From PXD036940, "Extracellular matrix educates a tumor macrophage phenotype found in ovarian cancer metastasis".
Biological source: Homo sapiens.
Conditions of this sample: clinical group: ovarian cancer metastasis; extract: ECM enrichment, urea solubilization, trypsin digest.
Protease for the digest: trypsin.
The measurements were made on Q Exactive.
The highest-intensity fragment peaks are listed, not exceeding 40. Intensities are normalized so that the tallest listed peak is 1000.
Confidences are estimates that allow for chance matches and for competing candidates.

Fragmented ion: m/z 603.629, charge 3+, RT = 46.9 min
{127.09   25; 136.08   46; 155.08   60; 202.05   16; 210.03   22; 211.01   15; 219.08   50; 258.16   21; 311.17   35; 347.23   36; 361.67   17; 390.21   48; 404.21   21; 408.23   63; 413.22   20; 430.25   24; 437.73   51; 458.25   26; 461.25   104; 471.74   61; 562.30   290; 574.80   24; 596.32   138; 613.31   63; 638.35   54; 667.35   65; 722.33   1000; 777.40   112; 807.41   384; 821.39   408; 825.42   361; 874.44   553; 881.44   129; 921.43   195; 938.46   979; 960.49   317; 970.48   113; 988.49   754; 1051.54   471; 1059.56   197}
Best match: VRPQDAGTYVC(+57.02)TATNR
Estimated confidence: 99%
Modifications: carbamidomethylation on C11 | Chemical formula: C74H121N25O26S | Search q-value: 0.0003 | Taxon: Homo sapiens | Measured neutral mass: 1807.865 Da | Specificity: one end was not made by the enzyme
Marked peaks: {"y3": 390.21, "y4": 461.25, "y5": 562.30, "y6": 722.33, "y6++": 361.67, "y7": 821.39, "b5": 596.32, "b6": 667.35, "b8": 825.42, "b8++": 413.22, "b9": 988.49, "b8-H2O": 807.41, "b8-H2O++": 404.21, "b9-H2O": 970.48, "a9": 960.49, "immonium Y": 136.08}